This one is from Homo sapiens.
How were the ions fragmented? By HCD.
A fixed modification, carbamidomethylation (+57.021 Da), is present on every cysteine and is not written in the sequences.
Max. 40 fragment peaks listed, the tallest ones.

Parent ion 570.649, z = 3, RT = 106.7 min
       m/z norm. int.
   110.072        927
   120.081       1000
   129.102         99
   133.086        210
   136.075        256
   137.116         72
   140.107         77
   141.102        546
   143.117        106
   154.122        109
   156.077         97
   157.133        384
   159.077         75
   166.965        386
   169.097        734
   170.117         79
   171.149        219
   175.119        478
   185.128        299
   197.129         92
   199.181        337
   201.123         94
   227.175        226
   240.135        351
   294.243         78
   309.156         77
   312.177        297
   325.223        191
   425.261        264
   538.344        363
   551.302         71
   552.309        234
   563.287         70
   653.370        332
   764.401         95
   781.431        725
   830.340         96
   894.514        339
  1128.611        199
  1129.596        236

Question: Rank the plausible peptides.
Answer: APAISAASFLQDLIHR
Probability correct: 99%

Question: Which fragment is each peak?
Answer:
120.081  Imm-F
110.072  Imm-H
169.097  b2
781.431  y6
141.102  a2
175.119  y1
157.133  internal-AI-CO
538.344  y4
240.135  b3
894.514  y7
199.181  internal-LI-CO
653.370  y5
185.128  internal-AI
312.177  y2
425.261  y3
227.175  internal-LI
1128.611  y9
764.401  y6-NH3
201.123  internal-IS
159.077  internal-SA

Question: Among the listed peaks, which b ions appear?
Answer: b2 and b3.

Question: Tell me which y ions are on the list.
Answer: y1, y2, y3, y4, y5, y6, y7 and y9.

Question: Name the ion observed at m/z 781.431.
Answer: At m/z 781.431 the ion is y6, which denotes the last 6 residues (QDLIHR), charge 1+.

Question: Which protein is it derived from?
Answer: Metal cation symporter ZIP14 (SLC39A14, Q15043), residues 35 to 50.